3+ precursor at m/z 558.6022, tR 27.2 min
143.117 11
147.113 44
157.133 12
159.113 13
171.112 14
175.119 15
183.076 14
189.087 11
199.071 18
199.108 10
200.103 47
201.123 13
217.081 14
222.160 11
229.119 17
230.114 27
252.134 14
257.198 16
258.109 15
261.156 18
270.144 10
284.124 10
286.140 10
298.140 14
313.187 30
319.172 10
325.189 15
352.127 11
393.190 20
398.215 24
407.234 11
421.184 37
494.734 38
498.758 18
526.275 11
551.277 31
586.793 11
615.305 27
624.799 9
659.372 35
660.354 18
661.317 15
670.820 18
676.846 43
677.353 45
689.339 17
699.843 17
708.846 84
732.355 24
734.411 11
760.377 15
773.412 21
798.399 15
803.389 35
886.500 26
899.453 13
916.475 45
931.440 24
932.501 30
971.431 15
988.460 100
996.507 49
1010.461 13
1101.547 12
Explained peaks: y1 +K at 147.113 | y2 +N at 261.156 | y3 +H at 398.215 | y4 +Q at 526.275 | y5 +Y at 689.339 | y6 +A at 760.377 | y8 +GN at 931.440 | y9 +G at 988.460 | y9^2 at 494.734 | y10 +I at 1101.547 | y10^2 at 551.277 | y11^2 +A at 586.793 | y12^2 +G at 615.305 | b2 +ES at 217.081 | y9-17 at 971.431 | y13-18^2 at 670.820 | b2-18 at 199.071 | b3-18 at 298.140 | a2 at 189.087 | internal EGA at 258.109 | internal VEG at 286.140
Interpretation: ESVEGAIGGNAYQHNK
How sure: almost certain
Backbone bonds with an ion: 12 of 15
Observed mass: 1672.785 Da
Order not shown by the fragments: E1-S2, V3-E4, G9-N10

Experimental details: Sample conditions: organism: Meandrina meandrites; material: coral nubbin (tissue with skeleton). The proteins had been digested by trypsin. Run on Orbitrap Fusion Lumos.